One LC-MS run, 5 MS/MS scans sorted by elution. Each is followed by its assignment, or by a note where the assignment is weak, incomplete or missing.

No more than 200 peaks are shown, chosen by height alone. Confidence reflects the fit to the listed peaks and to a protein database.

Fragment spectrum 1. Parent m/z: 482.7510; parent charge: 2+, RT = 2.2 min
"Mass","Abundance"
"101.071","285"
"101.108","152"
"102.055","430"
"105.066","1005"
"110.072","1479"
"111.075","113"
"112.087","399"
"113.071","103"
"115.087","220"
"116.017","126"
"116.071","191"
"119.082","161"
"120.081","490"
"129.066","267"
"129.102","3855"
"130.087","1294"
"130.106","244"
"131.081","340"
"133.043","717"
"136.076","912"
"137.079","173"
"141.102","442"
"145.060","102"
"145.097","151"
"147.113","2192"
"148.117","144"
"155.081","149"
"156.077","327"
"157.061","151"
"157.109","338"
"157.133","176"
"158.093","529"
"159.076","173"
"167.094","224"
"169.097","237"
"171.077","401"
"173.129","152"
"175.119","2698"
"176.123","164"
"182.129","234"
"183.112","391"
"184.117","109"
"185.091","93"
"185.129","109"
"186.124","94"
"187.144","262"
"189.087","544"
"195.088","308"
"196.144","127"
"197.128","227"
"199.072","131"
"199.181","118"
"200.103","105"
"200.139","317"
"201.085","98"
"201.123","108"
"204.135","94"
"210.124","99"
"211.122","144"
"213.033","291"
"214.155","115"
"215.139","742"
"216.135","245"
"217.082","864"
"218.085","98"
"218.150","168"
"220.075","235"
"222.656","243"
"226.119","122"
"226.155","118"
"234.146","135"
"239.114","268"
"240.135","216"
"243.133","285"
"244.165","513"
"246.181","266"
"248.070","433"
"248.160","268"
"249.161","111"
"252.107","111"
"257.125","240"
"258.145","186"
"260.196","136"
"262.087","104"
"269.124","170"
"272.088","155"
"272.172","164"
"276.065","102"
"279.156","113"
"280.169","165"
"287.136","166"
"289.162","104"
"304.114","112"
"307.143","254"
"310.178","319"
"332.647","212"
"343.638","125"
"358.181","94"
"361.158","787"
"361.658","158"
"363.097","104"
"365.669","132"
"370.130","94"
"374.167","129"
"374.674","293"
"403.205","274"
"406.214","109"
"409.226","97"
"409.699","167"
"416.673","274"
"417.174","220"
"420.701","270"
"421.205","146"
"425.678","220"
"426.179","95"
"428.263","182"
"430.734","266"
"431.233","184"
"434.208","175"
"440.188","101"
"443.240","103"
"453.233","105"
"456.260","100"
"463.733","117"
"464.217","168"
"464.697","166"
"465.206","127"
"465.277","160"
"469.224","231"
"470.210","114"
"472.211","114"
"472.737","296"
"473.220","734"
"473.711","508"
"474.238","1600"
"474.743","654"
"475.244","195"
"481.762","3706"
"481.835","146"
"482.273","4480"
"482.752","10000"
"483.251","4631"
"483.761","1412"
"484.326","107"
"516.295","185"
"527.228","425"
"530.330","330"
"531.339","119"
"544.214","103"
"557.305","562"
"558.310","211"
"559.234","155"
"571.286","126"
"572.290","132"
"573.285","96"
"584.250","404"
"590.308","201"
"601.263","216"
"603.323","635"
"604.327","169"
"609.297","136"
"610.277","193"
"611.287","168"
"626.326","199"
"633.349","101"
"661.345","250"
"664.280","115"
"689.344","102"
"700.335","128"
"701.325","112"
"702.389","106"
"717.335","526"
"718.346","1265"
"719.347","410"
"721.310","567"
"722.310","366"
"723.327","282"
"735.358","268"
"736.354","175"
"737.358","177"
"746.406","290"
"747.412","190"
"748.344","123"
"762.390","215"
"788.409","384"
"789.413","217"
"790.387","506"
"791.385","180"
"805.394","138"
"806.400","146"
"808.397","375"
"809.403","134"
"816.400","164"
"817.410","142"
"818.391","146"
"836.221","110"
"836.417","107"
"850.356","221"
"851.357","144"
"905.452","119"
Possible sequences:
1. RAQSFAER	firm
Formula: C40H65N15O13 | Calculated monoisotopic mass: 963.4886 Da | Cleavages seen: 7 of 7 | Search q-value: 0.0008 | Taxon: Homo sapiens | Order taken from the database: none
Ion assignments: 482.75 precursor^2 | 483.25 precursor^2 isotope | 175.12 y(1) | 474.24 precursor-17^2 | 474.74 precursor-17^2 isotope | 158.09 y(1)-17 | 790.39 b(7) | 120.08 imm. F | 102.06 imm. E | 112.09 imm. R-17 | 808.40 y(7) | 157.11 y(1)-18 | 101.07 imm. Q | 661.35 b(6) | 762.39 a(7) | 590.31 b(5) | 475.24 precursor-17^2 2nd isotope | 791.39 b(7) isotope | 737.36 y(6) | 287.14 y(2)-17 | 176.12 y(1) isotope | 211.12 b(2)-17 | 609.30 y(5) | 809.40 y(7) isotope | 572.29 b(5)-18 | 443.24 b(4) | 633.35 a(6) | 573.29 b(5)-17
Further peaks fit a co-eluting peptide: SC(+57.02)DSLNNR, charge 2, m/z 483.21; its peaks: 248.07 b(2) | 289.16 y(2) | 363.10 b(3) | 403.21 y(3) | 516.30 y(4) | 603.32 y(5) | 718.35 y(6)

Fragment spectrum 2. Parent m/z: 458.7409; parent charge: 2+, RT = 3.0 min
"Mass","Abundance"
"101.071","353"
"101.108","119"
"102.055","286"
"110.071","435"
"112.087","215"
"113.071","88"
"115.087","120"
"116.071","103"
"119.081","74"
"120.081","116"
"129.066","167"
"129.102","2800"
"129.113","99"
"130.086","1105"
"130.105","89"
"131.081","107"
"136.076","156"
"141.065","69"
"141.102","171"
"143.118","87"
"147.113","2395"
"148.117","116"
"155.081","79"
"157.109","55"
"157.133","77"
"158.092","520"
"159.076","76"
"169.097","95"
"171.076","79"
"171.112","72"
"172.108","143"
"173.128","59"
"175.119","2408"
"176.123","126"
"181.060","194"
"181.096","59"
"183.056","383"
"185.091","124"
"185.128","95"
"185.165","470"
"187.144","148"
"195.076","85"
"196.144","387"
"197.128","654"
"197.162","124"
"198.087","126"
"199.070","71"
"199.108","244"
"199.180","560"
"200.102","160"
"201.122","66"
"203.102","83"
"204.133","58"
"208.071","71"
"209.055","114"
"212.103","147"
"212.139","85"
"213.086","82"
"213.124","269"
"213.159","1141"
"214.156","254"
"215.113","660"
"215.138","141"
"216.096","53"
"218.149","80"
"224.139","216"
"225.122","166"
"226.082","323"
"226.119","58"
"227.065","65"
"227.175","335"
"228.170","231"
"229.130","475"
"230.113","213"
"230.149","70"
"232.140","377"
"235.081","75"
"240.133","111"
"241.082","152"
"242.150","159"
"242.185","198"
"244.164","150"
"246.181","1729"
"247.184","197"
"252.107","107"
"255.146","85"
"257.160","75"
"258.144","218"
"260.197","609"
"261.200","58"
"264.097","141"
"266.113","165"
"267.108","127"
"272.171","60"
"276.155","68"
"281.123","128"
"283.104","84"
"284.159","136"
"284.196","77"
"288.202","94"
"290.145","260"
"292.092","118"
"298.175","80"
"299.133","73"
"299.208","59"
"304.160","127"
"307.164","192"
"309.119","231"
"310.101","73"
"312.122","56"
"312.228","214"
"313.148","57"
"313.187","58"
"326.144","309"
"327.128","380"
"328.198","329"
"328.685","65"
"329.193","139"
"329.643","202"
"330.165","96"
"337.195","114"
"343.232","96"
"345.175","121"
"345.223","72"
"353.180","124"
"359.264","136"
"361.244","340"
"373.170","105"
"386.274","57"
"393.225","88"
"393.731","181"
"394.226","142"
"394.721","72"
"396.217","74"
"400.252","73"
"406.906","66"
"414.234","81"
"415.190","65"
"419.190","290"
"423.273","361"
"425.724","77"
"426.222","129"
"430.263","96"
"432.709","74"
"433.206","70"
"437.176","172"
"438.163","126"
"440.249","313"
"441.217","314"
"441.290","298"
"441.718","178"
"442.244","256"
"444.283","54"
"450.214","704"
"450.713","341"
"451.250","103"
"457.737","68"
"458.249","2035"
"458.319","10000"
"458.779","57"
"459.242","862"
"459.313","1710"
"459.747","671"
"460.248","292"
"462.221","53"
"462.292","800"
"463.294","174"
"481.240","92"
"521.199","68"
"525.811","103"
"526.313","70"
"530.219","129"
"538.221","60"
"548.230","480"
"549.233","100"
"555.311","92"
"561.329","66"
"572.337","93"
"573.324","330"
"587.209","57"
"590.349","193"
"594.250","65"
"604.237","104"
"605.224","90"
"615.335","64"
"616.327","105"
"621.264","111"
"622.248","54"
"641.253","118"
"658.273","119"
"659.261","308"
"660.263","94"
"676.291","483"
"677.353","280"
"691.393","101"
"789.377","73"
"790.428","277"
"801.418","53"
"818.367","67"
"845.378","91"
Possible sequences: unknown

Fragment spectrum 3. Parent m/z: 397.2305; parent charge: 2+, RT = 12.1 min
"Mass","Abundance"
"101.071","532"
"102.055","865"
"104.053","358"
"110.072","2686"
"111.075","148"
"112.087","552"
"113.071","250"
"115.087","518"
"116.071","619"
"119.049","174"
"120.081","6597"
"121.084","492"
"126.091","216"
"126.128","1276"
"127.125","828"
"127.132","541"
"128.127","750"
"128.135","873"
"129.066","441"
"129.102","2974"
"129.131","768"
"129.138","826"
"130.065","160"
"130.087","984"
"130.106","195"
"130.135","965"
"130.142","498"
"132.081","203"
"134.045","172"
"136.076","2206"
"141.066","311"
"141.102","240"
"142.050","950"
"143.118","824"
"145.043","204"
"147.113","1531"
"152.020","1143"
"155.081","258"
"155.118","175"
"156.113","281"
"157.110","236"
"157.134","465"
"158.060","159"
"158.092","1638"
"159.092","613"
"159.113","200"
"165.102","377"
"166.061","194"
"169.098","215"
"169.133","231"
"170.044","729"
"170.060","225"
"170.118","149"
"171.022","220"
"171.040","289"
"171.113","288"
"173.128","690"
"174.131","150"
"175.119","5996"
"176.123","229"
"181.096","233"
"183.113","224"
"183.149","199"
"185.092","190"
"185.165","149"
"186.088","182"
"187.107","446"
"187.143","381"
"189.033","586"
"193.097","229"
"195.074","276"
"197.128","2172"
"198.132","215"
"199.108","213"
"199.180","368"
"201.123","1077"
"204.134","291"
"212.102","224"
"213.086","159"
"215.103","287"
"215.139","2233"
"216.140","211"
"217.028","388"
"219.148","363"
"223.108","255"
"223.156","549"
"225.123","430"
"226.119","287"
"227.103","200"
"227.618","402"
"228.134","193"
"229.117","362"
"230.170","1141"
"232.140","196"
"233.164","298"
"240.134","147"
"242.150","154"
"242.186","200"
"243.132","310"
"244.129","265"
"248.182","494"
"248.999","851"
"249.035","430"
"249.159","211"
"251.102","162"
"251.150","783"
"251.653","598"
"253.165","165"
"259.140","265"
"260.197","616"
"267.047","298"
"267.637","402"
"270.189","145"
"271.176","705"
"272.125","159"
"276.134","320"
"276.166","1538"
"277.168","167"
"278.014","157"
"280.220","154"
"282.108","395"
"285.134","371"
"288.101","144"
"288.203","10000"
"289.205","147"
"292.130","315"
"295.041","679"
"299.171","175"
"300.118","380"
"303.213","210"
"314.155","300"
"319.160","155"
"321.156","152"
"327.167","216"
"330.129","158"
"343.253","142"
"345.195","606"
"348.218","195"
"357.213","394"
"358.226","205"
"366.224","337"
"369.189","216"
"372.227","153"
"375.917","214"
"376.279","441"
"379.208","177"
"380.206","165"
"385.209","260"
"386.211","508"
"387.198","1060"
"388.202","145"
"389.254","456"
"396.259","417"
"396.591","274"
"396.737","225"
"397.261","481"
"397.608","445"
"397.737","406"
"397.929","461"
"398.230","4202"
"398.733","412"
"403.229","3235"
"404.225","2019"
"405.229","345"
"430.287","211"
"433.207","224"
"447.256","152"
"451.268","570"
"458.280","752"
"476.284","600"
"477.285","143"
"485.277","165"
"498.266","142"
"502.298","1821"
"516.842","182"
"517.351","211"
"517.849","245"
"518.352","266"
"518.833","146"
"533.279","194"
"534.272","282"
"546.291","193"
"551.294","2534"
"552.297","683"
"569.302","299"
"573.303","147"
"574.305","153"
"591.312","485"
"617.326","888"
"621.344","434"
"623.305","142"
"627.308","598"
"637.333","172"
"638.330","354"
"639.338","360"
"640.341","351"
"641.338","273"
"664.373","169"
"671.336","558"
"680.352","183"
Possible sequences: no peptide assigned

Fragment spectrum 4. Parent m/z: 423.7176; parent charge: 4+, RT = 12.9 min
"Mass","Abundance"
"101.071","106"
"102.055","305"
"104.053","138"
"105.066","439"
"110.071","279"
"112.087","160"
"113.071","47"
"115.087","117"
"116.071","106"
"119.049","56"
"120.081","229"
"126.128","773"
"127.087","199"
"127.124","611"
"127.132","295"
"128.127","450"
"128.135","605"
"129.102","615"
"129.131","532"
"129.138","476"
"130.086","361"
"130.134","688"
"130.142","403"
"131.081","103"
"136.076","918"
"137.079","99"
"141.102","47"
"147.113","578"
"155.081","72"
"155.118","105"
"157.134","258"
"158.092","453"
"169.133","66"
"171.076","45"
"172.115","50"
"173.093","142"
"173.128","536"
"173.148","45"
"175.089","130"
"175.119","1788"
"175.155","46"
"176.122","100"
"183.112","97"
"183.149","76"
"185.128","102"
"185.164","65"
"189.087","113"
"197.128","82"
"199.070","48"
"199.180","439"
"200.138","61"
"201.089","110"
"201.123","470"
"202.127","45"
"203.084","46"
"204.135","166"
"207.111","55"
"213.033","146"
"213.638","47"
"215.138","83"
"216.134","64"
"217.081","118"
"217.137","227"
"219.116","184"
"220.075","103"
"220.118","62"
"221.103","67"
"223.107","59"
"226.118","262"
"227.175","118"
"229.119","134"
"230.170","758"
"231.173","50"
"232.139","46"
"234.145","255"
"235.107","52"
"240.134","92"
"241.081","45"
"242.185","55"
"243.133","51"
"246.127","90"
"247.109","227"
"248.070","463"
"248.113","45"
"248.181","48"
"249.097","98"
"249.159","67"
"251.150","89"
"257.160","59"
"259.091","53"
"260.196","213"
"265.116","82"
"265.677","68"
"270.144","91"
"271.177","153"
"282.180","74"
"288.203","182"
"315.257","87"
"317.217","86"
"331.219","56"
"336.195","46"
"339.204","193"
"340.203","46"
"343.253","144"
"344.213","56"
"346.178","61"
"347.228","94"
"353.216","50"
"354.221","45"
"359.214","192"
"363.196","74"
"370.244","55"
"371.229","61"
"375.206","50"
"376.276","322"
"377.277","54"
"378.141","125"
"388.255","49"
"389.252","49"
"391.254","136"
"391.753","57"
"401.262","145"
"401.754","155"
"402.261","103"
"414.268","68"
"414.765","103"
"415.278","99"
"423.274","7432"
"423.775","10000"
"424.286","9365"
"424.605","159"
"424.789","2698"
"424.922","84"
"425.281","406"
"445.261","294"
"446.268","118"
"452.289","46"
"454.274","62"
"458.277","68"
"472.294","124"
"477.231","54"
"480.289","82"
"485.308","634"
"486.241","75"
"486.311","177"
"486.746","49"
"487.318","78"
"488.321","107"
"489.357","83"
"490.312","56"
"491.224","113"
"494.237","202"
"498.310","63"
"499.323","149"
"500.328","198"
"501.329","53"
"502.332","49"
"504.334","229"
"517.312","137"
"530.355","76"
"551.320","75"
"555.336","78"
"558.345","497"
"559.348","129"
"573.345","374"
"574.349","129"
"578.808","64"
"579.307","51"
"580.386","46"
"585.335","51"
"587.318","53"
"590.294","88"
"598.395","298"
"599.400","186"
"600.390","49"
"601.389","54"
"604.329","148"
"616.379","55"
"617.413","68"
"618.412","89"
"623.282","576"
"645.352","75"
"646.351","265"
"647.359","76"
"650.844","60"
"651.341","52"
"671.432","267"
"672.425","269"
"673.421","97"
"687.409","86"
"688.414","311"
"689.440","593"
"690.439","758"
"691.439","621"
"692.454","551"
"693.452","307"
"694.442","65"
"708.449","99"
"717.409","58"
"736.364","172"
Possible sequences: no reliable match

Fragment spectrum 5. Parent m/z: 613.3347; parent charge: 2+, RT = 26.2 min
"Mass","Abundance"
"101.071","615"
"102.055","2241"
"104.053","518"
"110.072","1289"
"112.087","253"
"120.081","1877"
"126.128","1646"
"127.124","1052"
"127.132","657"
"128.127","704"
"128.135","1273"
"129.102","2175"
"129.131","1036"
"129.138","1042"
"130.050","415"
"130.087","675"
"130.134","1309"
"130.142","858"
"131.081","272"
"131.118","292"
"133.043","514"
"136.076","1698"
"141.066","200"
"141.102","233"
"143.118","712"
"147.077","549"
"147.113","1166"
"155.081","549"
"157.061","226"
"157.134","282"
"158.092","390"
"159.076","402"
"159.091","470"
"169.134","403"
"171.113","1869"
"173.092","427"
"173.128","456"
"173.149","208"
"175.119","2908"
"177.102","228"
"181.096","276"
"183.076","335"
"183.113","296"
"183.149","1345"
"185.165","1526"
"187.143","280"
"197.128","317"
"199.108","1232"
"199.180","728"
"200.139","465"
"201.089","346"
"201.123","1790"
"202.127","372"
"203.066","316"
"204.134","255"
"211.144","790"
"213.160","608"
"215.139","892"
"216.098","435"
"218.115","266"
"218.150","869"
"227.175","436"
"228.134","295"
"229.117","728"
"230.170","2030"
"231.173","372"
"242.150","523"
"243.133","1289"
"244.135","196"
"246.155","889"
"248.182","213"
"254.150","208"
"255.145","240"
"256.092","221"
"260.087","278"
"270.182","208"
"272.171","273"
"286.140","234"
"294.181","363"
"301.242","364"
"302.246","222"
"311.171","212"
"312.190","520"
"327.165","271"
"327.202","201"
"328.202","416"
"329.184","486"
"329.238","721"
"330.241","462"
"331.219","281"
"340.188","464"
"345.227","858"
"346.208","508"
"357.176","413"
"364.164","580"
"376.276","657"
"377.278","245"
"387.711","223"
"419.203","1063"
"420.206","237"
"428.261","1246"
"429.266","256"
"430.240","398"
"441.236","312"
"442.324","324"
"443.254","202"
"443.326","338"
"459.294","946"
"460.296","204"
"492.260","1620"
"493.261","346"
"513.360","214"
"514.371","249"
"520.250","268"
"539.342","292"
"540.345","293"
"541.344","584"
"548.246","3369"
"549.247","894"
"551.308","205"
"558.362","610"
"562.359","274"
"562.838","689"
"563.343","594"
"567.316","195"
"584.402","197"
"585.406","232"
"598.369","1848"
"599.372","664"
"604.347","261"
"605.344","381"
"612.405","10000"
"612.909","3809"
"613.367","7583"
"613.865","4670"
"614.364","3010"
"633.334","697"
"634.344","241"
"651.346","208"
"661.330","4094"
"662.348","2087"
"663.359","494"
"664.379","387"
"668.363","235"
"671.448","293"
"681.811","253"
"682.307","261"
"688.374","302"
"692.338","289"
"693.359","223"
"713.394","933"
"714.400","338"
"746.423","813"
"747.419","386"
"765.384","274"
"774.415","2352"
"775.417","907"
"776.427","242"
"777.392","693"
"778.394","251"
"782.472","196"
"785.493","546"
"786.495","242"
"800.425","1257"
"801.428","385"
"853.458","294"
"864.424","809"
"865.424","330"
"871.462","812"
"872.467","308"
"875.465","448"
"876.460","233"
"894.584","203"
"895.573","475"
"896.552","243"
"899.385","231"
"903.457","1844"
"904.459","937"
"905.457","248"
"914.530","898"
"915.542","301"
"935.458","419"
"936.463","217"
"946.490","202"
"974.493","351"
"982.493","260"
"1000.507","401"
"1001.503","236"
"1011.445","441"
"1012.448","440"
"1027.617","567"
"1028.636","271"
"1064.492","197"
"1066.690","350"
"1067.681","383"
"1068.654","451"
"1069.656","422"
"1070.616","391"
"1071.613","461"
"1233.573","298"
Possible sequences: unidentified
Seems to contain ions of: RFDEILEASDGIM(+15.99)VAR, charge 3, m/z 613.31; its peaks: 175.12 y(1) | 246.16 y(2) | 345.23 y(3) | 419.20 b(3) | 492.26 y(4) | 548.25 b(4) | 605.34 y(5) | 661.33 b(5) | 774.42 b(6) | 777.39 y(7) | 864.42 y(8) | 903.46 b(7) | 935.46 y(9) | 974.49 b(8) | 1233.57 b(11)

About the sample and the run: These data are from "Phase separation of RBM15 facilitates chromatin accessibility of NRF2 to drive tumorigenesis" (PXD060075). This one is from Homo sapiens. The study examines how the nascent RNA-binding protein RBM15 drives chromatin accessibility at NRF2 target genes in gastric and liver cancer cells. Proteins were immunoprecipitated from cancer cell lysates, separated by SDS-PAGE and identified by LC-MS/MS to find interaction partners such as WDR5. The sample: extract: immunoprecipitate, in-gel digest. Digestion was done with trypsin. The mass spectrometer used was Q Exactive, with HCD as the fragmentation method.